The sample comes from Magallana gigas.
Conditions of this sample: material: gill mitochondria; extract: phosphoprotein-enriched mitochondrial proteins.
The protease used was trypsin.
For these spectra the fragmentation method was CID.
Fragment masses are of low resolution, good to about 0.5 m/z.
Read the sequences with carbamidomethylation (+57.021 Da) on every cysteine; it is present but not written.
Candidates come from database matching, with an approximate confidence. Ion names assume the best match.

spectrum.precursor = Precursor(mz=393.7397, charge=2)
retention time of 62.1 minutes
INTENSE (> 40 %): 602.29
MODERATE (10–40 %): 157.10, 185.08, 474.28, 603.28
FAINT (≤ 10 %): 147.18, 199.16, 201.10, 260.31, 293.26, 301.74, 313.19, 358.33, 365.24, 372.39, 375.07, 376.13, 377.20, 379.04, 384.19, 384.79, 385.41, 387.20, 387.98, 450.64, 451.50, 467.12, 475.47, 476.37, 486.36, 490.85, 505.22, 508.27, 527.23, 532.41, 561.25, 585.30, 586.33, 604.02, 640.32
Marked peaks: y5 at 602.29; b2 at 185.08; a2 at 157.10; y5 iso1 at 603.28; y4 at 474.28; y5-NH3 at 585.30; y6 2+ at 358.33; prec-H2O 2+ at 384.79; b6 at 640.32; y5 2+ at 301.74; y2 at 260.31; b3 at 313.19; y5-NH3 iso1 at 586.33; b5 at 527.23; y1 at 147.18
Likeliest peptide: ALQDVLK [98%]
Chemical formula: C35H63N9O11 | Precursor error: +0.2 ppm | Intensity explained: 73% | Backbone bonds with an ion: 5 of 6 | Precursor neutral mass: 785.465 Da